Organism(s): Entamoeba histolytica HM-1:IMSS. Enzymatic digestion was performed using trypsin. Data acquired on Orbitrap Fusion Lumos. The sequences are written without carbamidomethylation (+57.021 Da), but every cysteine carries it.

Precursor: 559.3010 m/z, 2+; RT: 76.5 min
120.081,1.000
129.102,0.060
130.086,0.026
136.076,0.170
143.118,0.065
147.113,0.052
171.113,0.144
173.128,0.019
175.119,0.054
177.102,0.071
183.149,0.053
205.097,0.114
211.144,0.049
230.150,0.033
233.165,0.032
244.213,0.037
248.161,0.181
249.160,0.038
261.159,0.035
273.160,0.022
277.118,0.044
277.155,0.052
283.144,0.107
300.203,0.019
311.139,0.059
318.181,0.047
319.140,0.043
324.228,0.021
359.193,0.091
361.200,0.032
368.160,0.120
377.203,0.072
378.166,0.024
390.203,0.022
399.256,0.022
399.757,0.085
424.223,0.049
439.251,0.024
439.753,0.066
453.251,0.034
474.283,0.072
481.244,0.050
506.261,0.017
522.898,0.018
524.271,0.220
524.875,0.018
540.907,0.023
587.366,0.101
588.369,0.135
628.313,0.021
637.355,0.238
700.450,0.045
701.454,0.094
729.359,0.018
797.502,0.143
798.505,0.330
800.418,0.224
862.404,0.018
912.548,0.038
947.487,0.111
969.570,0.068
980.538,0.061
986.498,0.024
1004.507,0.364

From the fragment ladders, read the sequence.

The precursor sits at m/z 559.3010 with charge 2+, so the neutral mass is 1116.587 Da.

Reading the y ions from the C-terminus, with water plus a proton (19.018) as the start:
y1 147.113: +128.095 = K
y2 248.161: +101.048 = T
y3 377.203: +129.042 = E
y4 524.271: +147.068 = F
y5 637.355: +113.084 = L/I
y6 800.418: +163.063 = Y
y7 947.487: +147.069 = F
y8 1004.507: +57.020 = G
Whole peptide (MH+) minus the last y ion: 113.09 = L/I

b series, N-terminal end first, starting from the mass of a proton (1.007):
b2 171.113: +170.106 = possibly A + V, or G + L/I
b3 318.181: +147.068 = F
b4 481.244: +163.063 = Y

It matches IGFYLFETK, which is 1116.586 Da by calculation. Telling L from I takes more than these masses.

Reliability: secure, 99%
Fragment annotation: 147.11 is y_1, 248.16 is y_2, 377.20 is y_3, 524.27 is y_4, 637.36 is y_5, 800.42 is y_6, 947.49 is y_7, 1004.51 is y_8, 171.11 is b_2, 318.18 is b_3, 481.24 is b_4, 129.10 is y_1-18, 130.09 is y_1-17, 230.15 is y_2-18, 359.19 is y_3-18, 506.26 is y_4-18, 986.50 is y_8-18, 143.12 is a_2, 453.25 is a_4, 233.17 is internal LF-28, 249.16 is internal YL-28, 261.16 is internal LF, 277.12 is internal FE, 277.16 is internal YL, 283.14 is internal FY-28, 311.14 is internal FY, 368.16 is internal GFY, 378.17 is internal FET, 390.20 is internal LFE, 424.22 is internal FYL, 120.08 is immonium F, 136.08 is immonium Y
Probable second peptide in the scan: FGNPLIIWR/2 at m/z 558.32, with 175.12 is y_1, 205.10 is b_2, 319.14 is b_3, 361.20 is y_2, 474.28 is y_3, 587.37 is y_4, 700.45 is y_5, 797.50 is y_6